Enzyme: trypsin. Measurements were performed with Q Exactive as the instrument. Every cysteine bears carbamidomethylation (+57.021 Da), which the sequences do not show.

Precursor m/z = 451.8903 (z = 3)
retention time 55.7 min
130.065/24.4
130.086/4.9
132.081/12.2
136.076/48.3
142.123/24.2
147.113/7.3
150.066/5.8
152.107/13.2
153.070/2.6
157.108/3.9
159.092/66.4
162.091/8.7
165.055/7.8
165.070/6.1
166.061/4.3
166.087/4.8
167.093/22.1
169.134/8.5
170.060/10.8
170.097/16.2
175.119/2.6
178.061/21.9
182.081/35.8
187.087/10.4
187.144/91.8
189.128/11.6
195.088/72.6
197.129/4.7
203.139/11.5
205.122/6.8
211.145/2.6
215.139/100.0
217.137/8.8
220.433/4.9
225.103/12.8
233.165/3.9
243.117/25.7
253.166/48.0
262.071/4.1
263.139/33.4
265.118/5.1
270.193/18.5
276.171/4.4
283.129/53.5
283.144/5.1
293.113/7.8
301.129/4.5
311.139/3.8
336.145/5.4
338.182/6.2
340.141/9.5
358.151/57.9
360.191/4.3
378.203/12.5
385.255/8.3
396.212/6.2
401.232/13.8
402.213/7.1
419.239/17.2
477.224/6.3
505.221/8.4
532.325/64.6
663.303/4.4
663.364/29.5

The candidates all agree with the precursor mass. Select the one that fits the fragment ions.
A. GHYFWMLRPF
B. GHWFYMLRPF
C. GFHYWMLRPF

A
Matching the b and y ions to the spectrum gives 8 for A, 6 for B and 6 for C.

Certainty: confident, 99%
Labelled peaks:
mz,ion
195.088,b_2
159.092,Imm-W
532.325,y_4
358.151,b_3
136.076,Imm-Y
263.139,y_2
663.364,y_5
167.093,a_2
419.239,y_3
401.232,y_3-H2O
340.141,b_3-H2O
505.221,b_4
402.213,y_3-NH3
477.224,a_4
166.087,y_1